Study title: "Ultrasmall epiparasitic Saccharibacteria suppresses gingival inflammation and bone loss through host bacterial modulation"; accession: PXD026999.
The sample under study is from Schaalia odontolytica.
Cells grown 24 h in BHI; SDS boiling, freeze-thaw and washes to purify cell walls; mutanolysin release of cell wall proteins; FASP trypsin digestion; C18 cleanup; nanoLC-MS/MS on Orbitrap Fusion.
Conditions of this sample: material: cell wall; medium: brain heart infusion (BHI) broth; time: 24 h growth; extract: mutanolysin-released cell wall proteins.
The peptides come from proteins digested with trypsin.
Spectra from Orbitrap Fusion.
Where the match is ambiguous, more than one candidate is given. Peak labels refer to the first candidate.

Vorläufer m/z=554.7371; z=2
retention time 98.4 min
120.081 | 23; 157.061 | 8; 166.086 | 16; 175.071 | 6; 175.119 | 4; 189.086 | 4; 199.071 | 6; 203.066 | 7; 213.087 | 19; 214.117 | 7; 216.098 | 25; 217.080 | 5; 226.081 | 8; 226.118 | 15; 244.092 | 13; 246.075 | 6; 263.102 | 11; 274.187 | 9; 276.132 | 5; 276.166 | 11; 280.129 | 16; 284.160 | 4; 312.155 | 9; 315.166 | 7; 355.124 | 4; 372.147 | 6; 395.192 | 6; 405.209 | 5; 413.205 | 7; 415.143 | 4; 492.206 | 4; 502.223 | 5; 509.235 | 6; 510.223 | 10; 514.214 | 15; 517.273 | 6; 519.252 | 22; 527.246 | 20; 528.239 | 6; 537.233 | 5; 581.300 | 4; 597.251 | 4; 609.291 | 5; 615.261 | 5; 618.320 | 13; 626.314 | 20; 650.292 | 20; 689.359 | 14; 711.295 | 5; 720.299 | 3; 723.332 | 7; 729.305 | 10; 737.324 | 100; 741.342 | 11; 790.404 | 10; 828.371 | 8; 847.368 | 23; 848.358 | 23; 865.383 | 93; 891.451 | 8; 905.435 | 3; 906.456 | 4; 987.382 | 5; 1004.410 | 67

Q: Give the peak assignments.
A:
175.119	y1
216.098	a2
226.081	b2-18
244.092	b2
276.166	y2
355.124	b3-17
372.147	b3
405.209	y3
502.223	y4-17
519.252	y4
650.292	y5
720.299	y6-17
737.324	y6
847.368	y7-18
848.358	y7-17
865.383	y7

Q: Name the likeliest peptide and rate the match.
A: NEQSMNETR
Match probability: 99%
Next best: none found